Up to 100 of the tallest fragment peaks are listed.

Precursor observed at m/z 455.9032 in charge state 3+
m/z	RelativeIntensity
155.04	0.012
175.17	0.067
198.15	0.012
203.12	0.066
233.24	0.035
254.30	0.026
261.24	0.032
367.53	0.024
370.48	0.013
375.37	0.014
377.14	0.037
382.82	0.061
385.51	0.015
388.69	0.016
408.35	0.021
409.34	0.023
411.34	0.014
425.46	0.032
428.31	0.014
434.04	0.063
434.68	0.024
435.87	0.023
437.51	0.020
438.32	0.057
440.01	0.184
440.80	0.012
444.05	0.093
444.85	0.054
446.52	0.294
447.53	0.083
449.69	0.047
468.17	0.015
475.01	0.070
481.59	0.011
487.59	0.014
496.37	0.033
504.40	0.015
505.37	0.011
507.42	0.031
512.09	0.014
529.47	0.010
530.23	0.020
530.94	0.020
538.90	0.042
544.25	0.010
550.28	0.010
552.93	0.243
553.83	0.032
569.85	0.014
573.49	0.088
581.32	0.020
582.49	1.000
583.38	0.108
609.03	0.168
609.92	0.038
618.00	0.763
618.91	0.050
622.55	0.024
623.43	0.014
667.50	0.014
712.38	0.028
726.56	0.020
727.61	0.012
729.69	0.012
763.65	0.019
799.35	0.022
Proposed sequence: MASQVNIDGFRK, near certain
Elemental formula: C58H96N18O18S; Mass error: +0.5 ppm; Share of listed intensity explained: 52%
Annotation: 175.17 is a2, 203.12 is b2, 425.46 is y7++, 475.01 is y8++, 507.42 is y4, 538.90 is y9++, 573.49 is y10-H2O++, 582.49 is y10++, 609.03 is y11-H2O++, 618.00 is y11++

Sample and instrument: The study's record names Bathymodiolus thermophilus and Bathymodiolus azoricus. Proteins were cut into peptides with trypsin. Fragment tolerance: 0.5 m/z.